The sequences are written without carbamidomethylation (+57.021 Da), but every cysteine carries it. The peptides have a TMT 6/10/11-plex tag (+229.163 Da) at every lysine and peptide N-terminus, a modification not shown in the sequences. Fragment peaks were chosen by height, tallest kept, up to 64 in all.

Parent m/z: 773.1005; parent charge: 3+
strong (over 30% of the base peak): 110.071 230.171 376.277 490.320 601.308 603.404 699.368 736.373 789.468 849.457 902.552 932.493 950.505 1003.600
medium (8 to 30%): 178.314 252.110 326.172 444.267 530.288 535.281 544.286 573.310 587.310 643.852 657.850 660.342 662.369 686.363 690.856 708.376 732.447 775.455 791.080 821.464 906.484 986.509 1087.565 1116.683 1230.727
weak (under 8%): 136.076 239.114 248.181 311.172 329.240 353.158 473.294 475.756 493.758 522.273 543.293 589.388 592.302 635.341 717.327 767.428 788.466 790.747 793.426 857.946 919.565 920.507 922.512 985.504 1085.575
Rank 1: VDEYITHNLTLGEINK
Confidence: confident
Chemical formula: C98[13C]8H171N23[15N]2O32 | Calculated monoisotopic mass: 2316.2731 Da | Bond coverage: 15 of 15 | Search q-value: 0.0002
Ions assigned:
- imm H, 110.071
- imm Y, 136.076
- whole tag, 230.171
- int TH, 239.114
- int HN, 252.110
- b1, 329.240
- int THN, 353.158
- y1, 376.277
- b2, 444.267
- y2-NH3, 473.294
- y2, 490.320
- b7-H2O++, 535.281
- b7++, 544.286
- b3, 573.310
- b8-H2O++, 592.302
- b8++, 601.308
- y3, 603.404
- b9++, 657.850
- b10-H2O++, 699.368
- b10++, 708.376
- y4, 732.447
- b4, 736.373
- parent-NH3+++, 767.428
- y5, 789.468
- b12++, 793.426
- a5, 821.464
- b5, 849.457
- b13++, 857.946
- y6, 902.552
- a6, 922.512
- b6-H2O, 932.493
- b6, 950.505
- y15-NH3++, 986.509
- y7, 1003.600
- b7, 1087.565
- y8, 1116.683
- y9, 1230.727

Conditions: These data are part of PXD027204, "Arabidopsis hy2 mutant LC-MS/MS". The sample originates from Arabidopsis thaliana. Experimental condition: strain: Col-4; material: seedlings; genotype: wild type; medium: half-strength Murashige and Skoog, 1% sucrose, agar; fraction: 5. Protein digestion was performed with trypsin. Fragment spectra were generated by HCD and measured on Orbitrap Fusion Lumos.